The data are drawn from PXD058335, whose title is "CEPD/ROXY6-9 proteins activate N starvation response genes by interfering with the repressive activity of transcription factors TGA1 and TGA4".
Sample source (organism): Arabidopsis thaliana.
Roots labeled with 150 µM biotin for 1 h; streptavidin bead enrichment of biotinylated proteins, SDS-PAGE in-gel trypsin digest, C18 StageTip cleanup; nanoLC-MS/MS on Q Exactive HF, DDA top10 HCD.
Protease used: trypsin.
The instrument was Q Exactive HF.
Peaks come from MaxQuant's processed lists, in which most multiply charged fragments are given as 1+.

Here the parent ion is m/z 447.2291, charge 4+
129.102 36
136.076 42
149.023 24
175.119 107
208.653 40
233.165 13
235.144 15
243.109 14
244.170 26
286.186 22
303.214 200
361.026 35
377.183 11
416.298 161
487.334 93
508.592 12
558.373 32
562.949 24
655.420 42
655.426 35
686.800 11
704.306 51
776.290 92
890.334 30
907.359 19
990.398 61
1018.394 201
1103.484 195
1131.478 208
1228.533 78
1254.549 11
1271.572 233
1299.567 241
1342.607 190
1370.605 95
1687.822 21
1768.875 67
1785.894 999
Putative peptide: VYNVFDNQLPAALKR with a calcium ion in place of two protons (+37.947 Da) (unlocalised)
Match probability: 0.90
Measured neutral mass: 1784.887 Da
Peak annotations: immonium Y (136.08), y1 (175.12), y3++ (208.65), a2 (235.14), internal NQ (243.11), y4++ (244.17), y2-NH3 (286.19), y2 (303.21), b3 (377.18), y3 (416.30), y4 (487.33), y13+++ (508.59), y5 (558.37), y14+++ (562.95), y6 (655.43), b6 (776.29), b7 (890.33), a8 (990.40), b8 (1018.39), a9 (1103.48), b9 (1131.48), b10 (1228.53), a11 (1271.57), b11 (1299.57), a12 (1342.61), b12 (1370.61), prec (1785.89)